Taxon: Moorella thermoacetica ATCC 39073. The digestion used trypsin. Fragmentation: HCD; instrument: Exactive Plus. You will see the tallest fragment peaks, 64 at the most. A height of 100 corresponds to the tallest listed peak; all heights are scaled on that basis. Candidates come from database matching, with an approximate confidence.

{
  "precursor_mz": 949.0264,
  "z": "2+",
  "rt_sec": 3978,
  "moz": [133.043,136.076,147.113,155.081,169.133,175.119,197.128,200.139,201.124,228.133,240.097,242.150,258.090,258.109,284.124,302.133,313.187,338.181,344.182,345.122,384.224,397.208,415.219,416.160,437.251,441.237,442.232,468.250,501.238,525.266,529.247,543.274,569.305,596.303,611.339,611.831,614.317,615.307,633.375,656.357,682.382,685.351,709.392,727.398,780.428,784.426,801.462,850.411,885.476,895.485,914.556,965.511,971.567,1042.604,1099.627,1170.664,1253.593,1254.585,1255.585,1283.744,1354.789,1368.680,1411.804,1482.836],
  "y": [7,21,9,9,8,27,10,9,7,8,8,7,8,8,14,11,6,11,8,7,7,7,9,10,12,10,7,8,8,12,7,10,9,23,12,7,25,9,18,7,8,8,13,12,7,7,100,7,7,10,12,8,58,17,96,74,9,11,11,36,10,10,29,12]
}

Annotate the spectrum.
801.462 y(7), 1099.627 y(11), 1170.664 y(12), 971.567 y(9), 1283.744 y(13), 1411.804 y(15), 175.119 y(1), 614.317 b(7), 596.303 b(7)-H2O, 136.076 Imm-Y, 633.375 y(5), 1042.604 y(10), 284.124 b(3)-H2O, 709.392 b(8)-H2O, 1482.836 y(16), 525.266 b(6)-H2O, 727.398 b(8), 437.251 y(3), 338.181 y(2), 302.133 b(3), 1354.789 y(14), 197.128 int PV, 543.274 b(6), 155.081 b(2)-H2O, 415.219 b(4), 169.133 int PV-CO, 468.250 b(5)-H2O, 965.511 b(12)-H2O, 344.182 int TEL, 780.428 b(9)-H2O, 397.208 b(4)-H2O, 242.150 int LAG, 313.187 int LAGA

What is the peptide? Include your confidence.
1. ATELAGALAGAGLPAPVVYR, 0.99

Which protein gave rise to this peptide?
Shikimate dehydrogenase (NADP(+)) (aroE, Q2RI72), residues 162 to 181 (not unique: other genes encoding it, 1).

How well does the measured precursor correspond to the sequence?
The calculated value is m/z 949.0307, and the resulting error is -4.6 ppm.